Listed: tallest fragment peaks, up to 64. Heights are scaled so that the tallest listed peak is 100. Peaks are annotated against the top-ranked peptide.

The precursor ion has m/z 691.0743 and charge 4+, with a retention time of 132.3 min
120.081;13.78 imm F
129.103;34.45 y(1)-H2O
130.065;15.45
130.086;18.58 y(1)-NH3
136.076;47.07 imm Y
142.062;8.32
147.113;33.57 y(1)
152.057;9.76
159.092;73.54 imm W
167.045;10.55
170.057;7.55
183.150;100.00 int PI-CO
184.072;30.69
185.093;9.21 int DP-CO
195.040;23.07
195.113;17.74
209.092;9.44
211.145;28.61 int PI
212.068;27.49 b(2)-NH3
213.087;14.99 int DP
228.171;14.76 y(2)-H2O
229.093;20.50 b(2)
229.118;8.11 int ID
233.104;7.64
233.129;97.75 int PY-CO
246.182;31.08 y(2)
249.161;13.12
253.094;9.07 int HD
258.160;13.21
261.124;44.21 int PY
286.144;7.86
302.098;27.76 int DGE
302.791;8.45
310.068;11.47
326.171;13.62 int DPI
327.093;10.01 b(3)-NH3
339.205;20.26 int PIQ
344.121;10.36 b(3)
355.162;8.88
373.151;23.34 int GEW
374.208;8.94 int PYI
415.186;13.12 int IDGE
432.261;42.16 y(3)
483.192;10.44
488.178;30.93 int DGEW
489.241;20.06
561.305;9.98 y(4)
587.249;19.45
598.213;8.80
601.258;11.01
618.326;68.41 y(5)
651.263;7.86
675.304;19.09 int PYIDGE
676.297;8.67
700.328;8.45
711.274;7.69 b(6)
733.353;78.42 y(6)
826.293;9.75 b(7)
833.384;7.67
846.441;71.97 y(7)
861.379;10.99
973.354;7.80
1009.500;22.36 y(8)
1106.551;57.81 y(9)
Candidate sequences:
1. NNDTEHDFTKDPIQPYIDGEWVK (99%)
Precursor error: +0.5 ppm
Share of listed intensity explained: 78%
Bonds covered: 13 of 22
From protein: Cytosol non-specific dipeptidase (pepD, B4EUU6)
Protein's organism: Proteus mirabilis
Measured neutral mass: 2760.268 Da
Order not shown by the fragments: T4-H6, F8-Q14

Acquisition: Species listed for the study: Candida albicans and Proteus mirabilis HI4320. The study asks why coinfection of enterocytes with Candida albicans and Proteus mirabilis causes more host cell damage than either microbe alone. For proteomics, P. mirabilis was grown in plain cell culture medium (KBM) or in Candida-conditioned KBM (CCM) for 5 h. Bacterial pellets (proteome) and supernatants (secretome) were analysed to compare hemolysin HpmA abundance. Proteins were subjected to digestion with trypsin. Mass spectrometer used: Q Exactive HF.